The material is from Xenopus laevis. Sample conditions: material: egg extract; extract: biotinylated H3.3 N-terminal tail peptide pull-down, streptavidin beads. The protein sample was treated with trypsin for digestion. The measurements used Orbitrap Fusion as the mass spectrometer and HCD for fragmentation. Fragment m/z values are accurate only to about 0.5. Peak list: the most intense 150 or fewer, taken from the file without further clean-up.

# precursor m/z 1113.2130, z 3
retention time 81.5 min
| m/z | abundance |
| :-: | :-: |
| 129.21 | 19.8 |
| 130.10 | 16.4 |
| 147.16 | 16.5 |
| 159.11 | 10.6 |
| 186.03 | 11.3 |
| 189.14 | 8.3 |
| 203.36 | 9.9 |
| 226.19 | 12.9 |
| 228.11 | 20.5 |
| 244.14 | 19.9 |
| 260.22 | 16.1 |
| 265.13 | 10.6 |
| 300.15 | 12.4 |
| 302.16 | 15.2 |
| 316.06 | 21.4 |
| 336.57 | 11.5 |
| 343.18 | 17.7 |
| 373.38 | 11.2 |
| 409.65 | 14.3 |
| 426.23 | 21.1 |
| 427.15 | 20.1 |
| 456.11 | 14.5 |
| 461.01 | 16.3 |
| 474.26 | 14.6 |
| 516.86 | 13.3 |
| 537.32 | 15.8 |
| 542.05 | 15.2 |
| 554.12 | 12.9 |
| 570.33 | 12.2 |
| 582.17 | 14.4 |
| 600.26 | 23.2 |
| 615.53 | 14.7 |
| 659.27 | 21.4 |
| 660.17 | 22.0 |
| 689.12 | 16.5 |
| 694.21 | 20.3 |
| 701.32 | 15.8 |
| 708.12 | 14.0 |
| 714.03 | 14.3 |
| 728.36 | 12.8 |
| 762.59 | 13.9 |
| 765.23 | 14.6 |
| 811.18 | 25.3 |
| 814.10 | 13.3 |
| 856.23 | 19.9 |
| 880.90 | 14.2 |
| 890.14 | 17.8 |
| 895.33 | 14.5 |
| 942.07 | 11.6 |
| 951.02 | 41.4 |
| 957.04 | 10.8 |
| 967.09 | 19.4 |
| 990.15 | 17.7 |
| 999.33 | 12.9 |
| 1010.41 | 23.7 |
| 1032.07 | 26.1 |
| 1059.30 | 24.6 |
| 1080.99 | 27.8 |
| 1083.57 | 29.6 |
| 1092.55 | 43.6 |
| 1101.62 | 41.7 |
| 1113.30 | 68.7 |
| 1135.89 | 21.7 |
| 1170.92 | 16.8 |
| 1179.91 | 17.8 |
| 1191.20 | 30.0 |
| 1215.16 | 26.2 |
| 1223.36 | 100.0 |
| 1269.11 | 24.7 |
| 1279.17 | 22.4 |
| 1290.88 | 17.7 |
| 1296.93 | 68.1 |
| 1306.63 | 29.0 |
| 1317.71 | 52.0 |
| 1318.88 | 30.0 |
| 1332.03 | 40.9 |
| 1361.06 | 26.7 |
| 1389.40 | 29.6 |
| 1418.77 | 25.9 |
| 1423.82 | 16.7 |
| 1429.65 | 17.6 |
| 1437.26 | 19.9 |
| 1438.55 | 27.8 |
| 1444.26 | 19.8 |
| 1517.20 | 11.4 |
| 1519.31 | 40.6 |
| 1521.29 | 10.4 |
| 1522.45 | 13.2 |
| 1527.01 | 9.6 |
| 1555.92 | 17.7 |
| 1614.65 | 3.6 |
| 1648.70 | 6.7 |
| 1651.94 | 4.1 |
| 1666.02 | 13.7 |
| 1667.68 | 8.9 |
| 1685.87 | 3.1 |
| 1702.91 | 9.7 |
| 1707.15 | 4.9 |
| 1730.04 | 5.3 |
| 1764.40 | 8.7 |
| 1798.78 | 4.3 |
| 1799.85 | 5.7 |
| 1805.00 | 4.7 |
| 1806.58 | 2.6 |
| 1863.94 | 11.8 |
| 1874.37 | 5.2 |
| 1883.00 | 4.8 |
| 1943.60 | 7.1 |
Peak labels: 147.16 = y1 | 189.14 = b2 | 244.14 = y4++ | 260.22 = y2 | 302.16 = b3 | 373.38 = y3 | 456.11 = b5-H2O | 474.26 = b5 | 600.26 = y5 | 951.02 = y17++ | 1059.30 = b23++ | 1083.57 = y9 | 1179.91 = y22++ | 1223.36 = y23++ | 1296.93 = y24++ | 1317.71 = y11 | 1318.88 = y11 isotope | 1332.03 = y25++ | 1389.40 = y27++ | 1418.77 = y12 | 1685.87 = y15-NH3 | 1702.91 = y15 | 1806.58 = b20 | 1883.00 = y17-H2O
Best hit: MGIGDSGGAFSGGNDNPTNGLTPHQNQILNLIK (prob. 0.99)
Mods: none
Molecular formula: C141H225N43O49S
Calculated monoisotopic mass: 3336.6157 Da
Share of listed intensity explained: 30%
Bond coverage: 20 of 32
Neutral mass: 3336.617 Da